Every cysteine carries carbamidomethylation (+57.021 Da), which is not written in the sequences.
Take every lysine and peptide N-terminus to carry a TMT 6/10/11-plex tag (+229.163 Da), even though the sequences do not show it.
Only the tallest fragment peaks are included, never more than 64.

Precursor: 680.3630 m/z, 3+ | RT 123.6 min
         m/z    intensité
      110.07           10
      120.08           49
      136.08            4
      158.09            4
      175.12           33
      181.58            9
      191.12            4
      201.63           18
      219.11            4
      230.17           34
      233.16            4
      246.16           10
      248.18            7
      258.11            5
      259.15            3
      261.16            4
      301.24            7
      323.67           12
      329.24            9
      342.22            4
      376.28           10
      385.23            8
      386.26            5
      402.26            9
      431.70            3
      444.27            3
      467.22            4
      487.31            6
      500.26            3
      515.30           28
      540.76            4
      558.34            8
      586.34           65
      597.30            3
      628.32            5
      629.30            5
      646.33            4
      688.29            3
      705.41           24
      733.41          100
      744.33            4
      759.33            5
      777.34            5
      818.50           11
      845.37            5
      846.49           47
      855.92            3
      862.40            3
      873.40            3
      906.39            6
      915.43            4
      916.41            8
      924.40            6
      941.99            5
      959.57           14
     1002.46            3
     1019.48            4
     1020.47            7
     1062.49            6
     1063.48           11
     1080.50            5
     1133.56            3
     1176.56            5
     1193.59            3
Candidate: VGEAFIIFATDEDARR - 99%
Modified residues: only the fixed ones
Molecular formula: C88[13C]4H144N23[15N]O28
Calculated monoisotopic mass: 2038.0686 Da
Error: -0.7 ppm
Backbone bonds with an ion: 13 of 15
Residues the ladder does not order: T10-D11, A14-R15
Interpreted peaks: 120.08 is Imm-F | 158.09 is y1-17 | 175.12 is y1 | 191.12 is int. AF-28 | 201.63 is y3^2+ | 219.11 is int. AF | 230.17 is cleaved tag | 233.16 is int. FI-28 | 258.11 is int. GEA | 259.15 is y4^2+ | 261.16 is int. FI | 301.24 is a1 | 323.67 is y5^2+ | 329.24 is b1 | 385.23 is y3-17 | 386.26 is b2 | 402.26 is y3 | 431.70 is y7^2+ | 467.22 is y8^2+ | 487.31 is a3 | 500.26 is y4-17 | 515.30 is b3 | 540.76 is y9^2+ | 558.34 is a4 | 586.34 is b4 | 597.30 is y10^2+ | 628.32 is y5-18 | 629.30 is y5-17 | 646.33 is y5 | 705.41 is a5 | 733.41 is b5 | 744.33 is y6-17 | 818.50 is a6 | 845.37 is y7-17 | 846.49 is b6 | 855.92 is y15^2+ | 862.40 is y7 | 915.43 is y8-18 | 916.41 is y8-17 | 959.57 is b7 | 1062.49 is y9-18 | 1063.48 is y9-17 | 1080.50 is y9 | 1176.56 is y10-17 | 1193.59 is y10

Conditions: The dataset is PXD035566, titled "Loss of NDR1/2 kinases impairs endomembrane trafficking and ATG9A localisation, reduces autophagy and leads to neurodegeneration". Sampled organism(s): Mus musculus. The sample: strain: C57BL/6J background; material: hippocampus; time: postnatal day 20; extract: total proteome (phospho-enrichment flow-through), high-pH reversed-phase fraction; tmt mix: 5 control and 5 Ndr1/2 double knockout hippocampi; fraction: high-pH fraction 4. Digestion protease: trypsin. The instrument in this experiment was Orbitrap Eclipse; ions were fragmented by HCD.